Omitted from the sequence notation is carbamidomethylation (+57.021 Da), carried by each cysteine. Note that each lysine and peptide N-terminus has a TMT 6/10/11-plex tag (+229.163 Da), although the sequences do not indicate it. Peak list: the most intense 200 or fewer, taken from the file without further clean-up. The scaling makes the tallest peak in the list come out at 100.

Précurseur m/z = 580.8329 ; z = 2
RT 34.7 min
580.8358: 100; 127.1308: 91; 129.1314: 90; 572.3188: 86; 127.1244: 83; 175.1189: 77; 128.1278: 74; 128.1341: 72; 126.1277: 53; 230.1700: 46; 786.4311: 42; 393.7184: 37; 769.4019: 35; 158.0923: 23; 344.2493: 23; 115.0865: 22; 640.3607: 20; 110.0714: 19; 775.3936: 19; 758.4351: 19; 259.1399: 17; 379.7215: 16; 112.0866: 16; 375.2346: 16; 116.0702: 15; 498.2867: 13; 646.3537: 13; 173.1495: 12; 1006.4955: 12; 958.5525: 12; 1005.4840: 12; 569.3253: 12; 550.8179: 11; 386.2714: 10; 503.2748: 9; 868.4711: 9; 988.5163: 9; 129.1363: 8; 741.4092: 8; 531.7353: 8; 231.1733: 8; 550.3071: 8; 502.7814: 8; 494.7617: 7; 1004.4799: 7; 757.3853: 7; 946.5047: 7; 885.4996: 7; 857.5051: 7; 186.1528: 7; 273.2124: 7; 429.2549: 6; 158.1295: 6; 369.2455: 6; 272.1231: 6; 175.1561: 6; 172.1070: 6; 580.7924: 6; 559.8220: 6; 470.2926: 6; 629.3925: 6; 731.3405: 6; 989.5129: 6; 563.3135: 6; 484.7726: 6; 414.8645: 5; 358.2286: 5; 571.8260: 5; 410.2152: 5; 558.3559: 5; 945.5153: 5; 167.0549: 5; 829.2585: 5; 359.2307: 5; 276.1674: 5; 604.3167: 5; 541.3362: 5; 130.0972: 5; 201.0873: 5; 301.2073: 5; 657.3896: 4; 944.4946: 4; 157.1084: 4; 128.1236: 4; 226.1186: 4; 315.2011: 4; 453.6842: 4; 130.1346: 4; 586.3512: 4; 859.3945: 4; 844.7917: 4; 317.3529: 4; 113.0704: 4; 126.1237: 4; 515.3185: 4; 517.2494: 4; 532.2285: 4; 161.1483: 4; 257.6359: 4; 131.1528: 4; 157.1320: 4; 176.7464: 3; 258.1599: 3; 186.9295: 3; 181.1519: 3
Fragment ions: 175.1189 y1, 276.1674 y2, 375.2346 y3, 646.3537 y6, 775.3936 y7, 386.2714 b1, 515.3185 b2, 586.3512 b3, 657.3896 b4, 786.4311 b5, 393.7184 b5 2+, 885.4996 b6, 157.1084 y1-H2O, 158.0923 y1-NH3, 258.1599 y2-H2O, 259.1399 y2-NH3, 757.3853 y7-H2O, 498.2867 b2-NH3, 569.3253 b3-NH3, 640.3607 b4-NH3, 769.4019 b5-NH3, 868.4711 b6-NH3, 484.7726 b7-H2O 2+, 558.3559 a3, 629.3925 a4, 758.4351 a5, 857.5051 a6, 571.8260 prec-H2O 2+, 572.3188 prec-NH3 2+, 580.8358 prec 2+, 201.0873 int(EA), 272.1231 int(EAA), 112.0866 immonium R-NH3, 230.1700 cleaved tag, 126.1237 tag reporter, 126.1277 tag reporter, 127.1244 tag reporter, 127.1308 tag reporter, 128.1236 tag reporter, 128.1278 tag reporter, 128.1341 tag reporter, 129.1314 tag reporter, 129.1363 tag reporter, 130.1346 tag reporter, 231.1733 cleaved tag 13C
Top hit: REAAEVTR
Reliability: very strong
Formula: C45[13C]4H86N15[15N]O16; Calculated mass: 1159.6512 Da; Precursor error: +0.0 ppm; Bond coverage: 7 of 7; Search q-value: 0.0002; Taxon: Homo sapiens; Precursor neutral mass: 1159.651 Da

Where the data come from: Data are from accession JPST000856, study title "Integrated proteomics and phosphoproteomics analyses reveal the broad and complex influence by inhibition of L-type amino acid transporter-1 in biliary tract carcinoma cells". The sample originates from Homo sapiens. Sample conditions: strain: KKU-055; material: biliary tract cancer cells; extract: whole proteome. Enzymatic digestion was performed using trypsin. The data come from Q Exactive.